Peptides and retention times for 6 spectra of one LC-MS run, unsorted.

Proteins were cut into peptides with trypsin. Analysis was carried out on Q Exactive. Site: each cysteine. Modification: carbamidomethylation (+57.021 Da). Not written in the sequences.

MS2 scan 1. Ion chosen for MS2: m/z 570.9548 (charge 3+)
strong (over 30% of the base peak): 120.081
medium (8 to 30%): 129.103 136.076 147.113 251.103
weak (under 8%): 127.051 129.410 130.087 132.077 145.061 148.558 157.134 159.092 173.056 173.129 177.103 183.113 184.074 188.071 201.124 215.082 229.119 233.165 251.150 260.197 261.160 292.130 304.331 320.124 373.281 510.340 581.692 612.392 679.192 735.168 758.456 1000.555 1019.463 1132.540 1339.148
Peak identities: [(147.113, "y1 +K"), (260.197, "y2 +L"), (373.281, "y3 +I"), (510.340, "y4 +H"), (758.456, "y6 +FT"), (1000.555, "y8 +NQ"), (173.056, "b2 +DG"), (320.124, "b3 +F"), (129.103, "y1-18"), (130.087, "y1-17"), (145.061, "a2"), (292.130, "a3"), (201.124, "LD-28 internal"), (229.119, "LD internal"), (233.165, "FL-28 internal"), (251.150, "HI internal"), (261.160, "FL internal"), (120.081, "imm. F"), (136.076, "imm. Y")]
Best candidate: DGFLDYNQFTHILK
Certainty: 99%
Alternatives: none in contention
tR = 90.2 min

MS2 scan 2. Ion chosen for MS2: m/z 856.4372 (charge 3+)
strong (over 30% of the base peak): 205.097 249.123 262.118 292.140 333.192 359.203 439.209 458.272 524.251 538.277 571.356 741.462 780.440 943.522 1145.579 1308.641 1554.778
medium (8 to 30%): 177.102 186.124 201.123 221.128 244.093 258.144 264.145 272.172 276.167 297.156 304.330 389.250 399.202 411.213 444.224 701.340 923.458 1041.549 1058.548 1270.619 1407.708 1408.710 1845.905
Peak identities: [(272.172, "y2 +PR"), (359.203, "y3 +S"), (458.272, "y4 +V"), (571.356, "y5 +I"), (741.462, "y7 +GI"), (943.522, "y9 +SD"), (1058.548, "y10 +D"), (1145.579, "y11 +S"), (1308.641, "y12 +Y"), (1407.708, "y13 +V"), (1554.778, "y14 +F"), (1845.905, "y17 +PGH"), (923.458, "y17^2+"), (205.097, "b2 +FG"), (262.118, "b3 +G"), (221.128, "y4-17^2+"), (444.224, "b5-18"), (177.102, "a2"), (201.123, "VT internal"), (249.123, "TF internal"), (258.144, "GVT internal"), (292.140, "PGH internal"), (439.209, "PGHF internal"), (538.277, "PGHFV internal"), (701.340, "PGHFVY internal"), (1408.710, "y13 M+1")]
Best candidate: FGGVTFLPGHFVYSDSDGIIVSPR
Certainty: 99%
Alternatives: none in contention
tR = 90.9 min

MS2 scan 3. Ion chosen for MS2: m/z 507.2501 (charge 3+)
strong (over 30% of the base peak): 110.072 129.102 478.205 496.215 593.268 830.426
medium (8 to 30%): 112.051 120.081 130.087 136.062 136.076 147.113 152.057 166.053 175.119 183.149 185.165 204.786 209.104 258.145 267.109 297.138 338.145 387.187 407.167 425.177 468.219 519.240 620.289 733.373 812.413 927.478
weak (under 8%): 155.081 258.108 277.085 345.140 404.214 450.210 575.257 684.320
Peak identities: [(147.113, "y1 +K"), (404.214, "y3 +QE"), (519.240, "y4 +D"), (620.289, "y5 +T"), (733.373, "y6 +L"), (830.426, "y7 +P"), (927.478, "y8 +P"), (209.104, "b2 +AH"), (338.145, "b3 +E"), (425.177, "b4 +S"), (496.215, "b5 +A"), (593.268, "b6 +P"), (297.138, "b6^2+"), (129.102, "y1-18"), (130.087, "y1-17"), (258.145, "y2-18"), (387.187, "y3-17"), (812.413, "y7-18"), (407.167, "b4-18"), (478.205, "b5-18"), (575.257, "b6-18"), (468.219, "a5"), (258.108, "QE internal"), (267.109, "HE internal"), (345.140, "TDQ internal"), (684.320, "PLTDQE internal"), (110.072, "imm. H")]
Best candidate: AHESAPPPLTDQEK
Certainty: 99%
Alternatives: none in contention
tR = 32.5 min

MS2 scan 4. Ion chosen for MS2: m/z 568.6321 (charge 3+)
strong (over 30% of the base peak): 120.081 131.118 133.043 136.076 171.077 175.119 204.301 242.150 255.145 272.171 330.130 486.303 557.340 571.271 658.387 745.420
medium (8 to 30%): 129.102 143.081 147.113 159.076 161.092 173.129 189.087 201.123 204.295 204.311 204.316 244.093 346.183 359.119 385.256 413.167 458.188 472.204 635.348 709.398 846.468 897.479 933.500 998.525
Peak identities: [(175.119, "y1 +R"), (272.171, "y2 +P"), (385.256, "y3 +I"), (486.303, "y4 +T"), (557.340, "y5 +A"), (658.387, "y6 +T"), (745.420, "y7 +S"), (846.468, "y8 +T"), (933.500, "y9 +S"), (242.150, "b2 +LQ"), (472.204, "b4 +DD"), (571.271, "b5 +V"), (255.145, "y2-17"), (161.092, "TS-28 internal"), (171.077, "TS-18 internal"), (173.129, "VT-28 internal"), (189.087, "TS internal"), (201.123, "VT internal"), (244.093, "QD internal"), (330.130, "DDV internal"), (359.119, "QDD internal"), (458.188, "QDDV internal")]
Best candidate: LQDDVVTSTSTATIPR
Certainty: 99%
Alternatives: none in contention
tR = 55.6 min

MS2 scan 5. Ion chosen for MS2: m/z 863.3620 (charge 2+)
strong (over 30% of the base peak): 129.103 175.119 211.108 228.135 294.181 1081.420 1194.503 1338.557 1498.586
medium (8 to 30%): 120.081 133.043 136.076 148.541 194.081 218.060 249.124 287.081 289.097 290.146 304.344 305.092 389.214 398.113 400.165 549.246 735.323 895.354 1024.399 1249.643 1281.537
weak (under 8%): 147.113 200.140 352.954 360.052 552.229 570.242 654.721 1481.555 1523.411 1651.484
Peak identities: [(175.119, "y1 +R"), (290.146, "y2 +D"), (389.214, "y3 +V"), (549.246, "y4 +C"), (735.323, "y5 +W"), (895.354, "y6 +C"), (1024.399, "y7 +E"), (1081.420, "y8 +G"), (1194.503, "y9 +L"), (1281.537, "y10 +S"), (1338.557, "y11 +G"), (1498.586, "y12 +C"), (228.135, "b2 +VQ"), (1481.555, "y12-17"), (211.108, "b2-17"), (200.140, "a2"), (218.060, "CG internal"), (287.081, "CGS-18 internal"), (289.097, "QC internal"), (305.092, "CGS internal"), (133.043, "imm. C(cam)")]
Best candidate: VQCGSLGECWCVDR
Certainty: 99%
Alternatives: none in contention
tR = 60.1 min

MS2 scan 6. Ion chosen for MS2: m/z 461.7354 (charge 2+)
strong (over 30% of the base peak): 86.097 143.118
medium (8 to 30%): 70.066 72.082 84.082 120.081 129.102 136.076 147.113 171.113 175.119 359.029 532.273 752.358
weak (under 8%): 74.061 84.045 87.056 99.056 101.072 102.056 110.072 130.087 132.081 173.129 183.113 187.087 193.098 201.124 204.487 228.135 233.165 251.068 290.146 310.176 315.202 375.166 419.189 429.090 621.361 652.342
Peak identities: [(175.119, "y1 +R"), (290.146, "y2 +D"), (419.189, "y3 +E"), (532.273, "y4 +L"), (752.358, "y6 +GY"), (171.113, "b2 +GL"), (228.135, "b3 +G"), (143.118, "a2"), (84.045, "imm. E-18"), (86.097, "imm. L/I"), (102.056, "imm. E"), (136.076, "imm. Y")]
Best candidate: GLGYLEDR
Certainty: 99%
Alternatives: none in contention
tR = 50.5 min